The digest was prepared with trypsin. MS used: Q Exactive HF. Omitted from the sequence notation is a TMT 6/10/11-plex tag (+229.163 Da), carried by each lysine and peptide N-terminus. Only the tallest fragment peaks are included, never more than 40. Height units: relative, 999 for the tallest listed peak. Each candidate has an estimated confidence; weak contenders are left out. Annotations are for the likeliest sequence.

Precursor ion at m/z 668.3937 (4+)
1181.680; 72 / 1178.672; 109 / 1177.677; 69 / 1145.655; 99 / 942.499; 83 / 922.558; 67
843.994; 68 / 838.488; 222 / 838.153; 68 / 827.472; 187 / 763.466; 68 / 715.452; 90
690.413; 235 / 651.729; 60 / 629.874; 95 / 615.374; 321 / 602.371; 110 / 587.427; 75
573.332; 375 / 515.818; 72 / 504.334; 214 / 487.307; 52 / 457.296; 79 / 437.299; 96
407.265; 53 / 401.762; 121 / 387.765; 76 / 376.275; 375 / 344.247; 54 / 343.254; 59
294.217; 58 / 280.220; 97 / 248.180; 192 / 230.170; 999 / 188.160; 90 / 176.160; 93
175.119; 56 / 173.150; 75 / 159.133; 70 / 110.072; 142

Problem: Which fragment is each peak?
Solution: 110.072: Imm-H, 230.170: intact tag, 294.217: b1(2+), 376.275: y1, 401.762: b3(2+), 487.307: y2-NH3, 504.334: y2, 515.818: b5(2+), 573.332: b6(2+), 587.427: b1, 615.374: b10(3+), 629.874: b7(2+), 690.413: y3, 763.466: y8(2+), 827.472: y4, 922.558: b10(2+), 942.499: y5, 1145.655: b6

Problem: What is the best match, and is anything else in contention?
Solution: KQSVEDILKDHWQK (0.99)

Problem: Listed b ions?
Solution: b1, b3, b5, b6, b7 and b10.

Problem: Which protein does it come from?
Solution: Phosphoglucomutase-1 (PGM1, F6X8Q2), residues 406 to 419.